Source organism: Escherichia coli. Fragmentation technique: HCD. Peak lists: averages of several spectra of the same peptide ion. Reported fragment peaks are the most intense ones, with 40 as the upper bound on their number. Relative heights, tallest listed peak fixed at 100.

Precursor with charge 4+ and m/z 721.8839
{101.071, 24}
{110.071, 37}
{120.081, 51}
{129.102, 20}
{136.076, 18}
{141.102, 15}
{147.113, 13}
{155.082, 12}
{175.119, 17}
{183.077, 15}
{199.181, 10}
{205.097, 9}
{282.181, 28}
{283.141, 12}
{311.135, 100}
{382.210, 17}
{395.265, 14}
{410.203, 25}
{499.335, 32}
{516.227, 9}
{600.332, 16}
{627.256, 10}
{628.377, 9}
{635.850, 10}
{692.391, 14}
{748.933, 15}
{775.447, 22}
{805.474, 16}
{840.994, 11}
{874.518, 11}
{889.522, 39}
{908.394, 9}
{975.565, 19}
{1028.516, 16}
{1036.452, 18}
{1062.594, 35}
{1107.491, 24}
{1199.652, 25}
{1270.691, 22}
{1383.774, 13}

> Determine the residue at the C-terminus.
Lysine [K].

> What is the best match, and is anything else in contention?
Q(-17.03)AQVVM(+15.99)HDQAPALIIAHSTVFEPVRK
P(correct): 0.99

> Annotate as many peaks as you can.
147.113,y1
499.335,y4
628.377,y5
775.447,y6
874.518,y7
975.565,y8
1062.594,y9
1199.652,y10
600.332,y10(2+)
1270.691,y11
635.850,y11(2+)
1383.774,y12
692.391,y12(2+)
748.933,y13(2+)
805.474,y14(2+)
840.994,y15(2+)
889.522,y16(2+)
183.077,b2
311.135,b3
410.203,b4
908.394,b8
1036.452,b9
1107.491,b10
129.102,y1-H2O
155.082,a2
283.141,a3
382.210,a4
282.181,int(PAL)
395.265,int(PALI)
101.071,imm(Q)
110.071,imm(H)
120.081,imm(F)